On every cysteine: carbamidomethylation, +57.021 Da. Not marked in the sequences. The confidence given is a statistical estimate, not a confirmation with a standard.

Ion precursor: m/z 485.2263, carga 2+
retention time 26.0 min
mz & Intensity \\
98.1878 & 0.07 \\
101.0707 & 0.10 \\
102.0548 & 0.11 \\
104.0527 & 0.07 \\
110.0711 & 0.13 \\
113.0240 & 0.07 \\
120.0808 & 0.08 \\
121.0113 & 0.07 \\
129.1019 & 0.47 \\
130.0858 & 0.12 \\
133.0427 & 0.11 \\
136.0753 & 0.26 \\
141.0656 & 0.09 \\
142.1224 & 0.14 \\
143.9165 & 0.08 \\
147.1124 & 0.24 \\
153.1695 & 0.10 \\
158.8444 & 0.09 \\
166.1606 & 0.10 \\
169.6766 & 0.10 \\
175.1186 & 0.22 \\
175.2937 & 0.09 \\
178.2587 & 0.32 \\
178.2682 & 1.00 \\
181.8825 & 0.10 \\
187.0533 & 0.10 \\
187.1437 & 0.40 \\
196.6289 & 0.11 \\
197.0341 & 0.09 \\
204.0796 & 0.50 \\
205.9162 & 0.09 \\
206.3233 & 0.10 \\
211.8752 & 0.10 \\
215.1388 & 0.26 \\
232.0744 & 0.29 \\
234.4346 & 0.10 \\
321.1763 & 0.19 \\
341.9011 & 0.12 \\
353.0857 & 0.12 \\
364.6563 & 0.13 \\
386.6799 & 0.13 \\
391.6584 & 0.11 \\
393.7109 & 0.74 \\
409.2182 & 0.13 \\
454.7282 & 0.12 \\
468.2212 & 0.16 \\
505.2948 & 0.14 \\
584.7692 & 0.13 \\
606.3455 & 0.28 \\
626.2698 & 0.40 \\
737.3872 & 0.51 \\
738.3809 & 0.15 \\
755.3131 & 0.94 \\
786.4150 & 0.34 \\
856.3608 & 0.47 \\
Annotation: y1 +R (175.12) | y3 +SF (409.22) | y5 +GC (626.27) | y6 +E (755.31) | y7 +T (856.36) | b2 +LT (215.14) | a2 (187.14) | imm(E) (102.05) | imm(F) (120.08) | imm(C(cam)) (133.04)
Possible sequences:
1. LTEGCSFR | 99%
Formula: C40H64N12O14S
Error: -0.5 ppm
Cleavages seen: 5 of 7
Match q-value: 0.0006
Precursor neutral mass: 968.438 Da
Order not fixed by the main ion series: G4-C5, S6-F7

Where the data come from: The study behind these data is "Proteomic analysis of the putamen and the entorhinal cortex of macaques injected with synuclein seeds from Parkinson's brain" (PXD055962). Peptides were generated by digestion with trypsin. Instrument = Orbitrap Fusion Lumos; fragmentation = HCD.